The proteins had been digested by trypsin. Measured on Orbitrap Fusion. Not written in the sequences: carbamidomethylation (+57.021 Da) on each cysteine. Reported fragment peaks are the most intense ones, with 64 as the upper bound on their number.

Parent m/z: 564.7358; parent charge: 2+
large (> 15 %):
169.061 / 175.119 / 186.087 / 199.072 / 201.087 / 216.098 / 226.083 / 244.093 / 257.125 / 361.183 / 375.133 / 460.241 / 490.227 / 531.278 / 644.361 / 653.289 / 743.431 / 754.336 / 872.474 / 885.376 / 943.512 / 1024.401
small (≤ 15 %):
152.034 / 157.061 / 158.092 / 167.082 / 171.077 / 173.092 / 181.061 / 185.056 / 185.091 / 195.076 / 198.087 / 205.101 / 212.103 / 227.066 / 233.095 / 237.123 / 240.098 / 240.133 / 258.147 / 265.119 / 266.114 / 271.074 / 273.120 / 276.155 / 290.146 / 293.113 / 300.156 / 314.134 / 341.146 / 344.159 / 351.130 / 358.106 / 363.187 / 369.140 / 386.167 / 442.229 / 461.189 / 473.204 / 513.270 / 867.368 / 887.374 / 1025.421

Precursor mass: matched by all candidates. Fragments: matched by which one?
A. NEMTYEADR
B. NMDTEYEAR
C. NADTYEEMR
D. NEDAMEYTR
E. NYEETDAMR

A fits best. Matching the b and y ions to the spectrum gives 9 for A, 1 for B, 2 for C, 3 for D and 1 for E.

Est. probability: 99%
Assignments: 158.092 (y1-NH3+) | 173.092 (int. EA-CO) | 175.119 (y1+) | 201.087 (int. EA) | 205.101 (int. MT-CO) | 216.098 (a2+) | 226.083 (b2-H2O+) | 227.066 (b2-NH3+) | 233.095 (int. MT) | 237.123 (int. TY-CO) | 244.093 (b2+) | 265.119 (int. TY) | 273.120 (y2-NH3+) | 290.146 (y2+) | 293.113 (int. YE) | 344.159 (y3-NH3+) | 358.106 (b3-NH3+) | 361.183 (y3+) | 375.133 (b3+) | 473.204 (y4-NH3+) | 490.227 (y4+) | 653.289 (y5+) | 754.336 (y6+) | 867.368 (y7-H2O+) | 885.376 (y7+)
Another precursor seems to contribute: GQAEVIAPSEK (2+, m/z 564.80): 186.087 (b2+) | 257.125 (b3+) | 276.155 (y2+) | 363.187 (y3+) | 386.167 (b4+) | 460.241 (y4+) | 531.278 (y5+) | 644.361 (y6+) | 743.431 (y7+) | 872.474 (y8+) | 943.512 (y9+)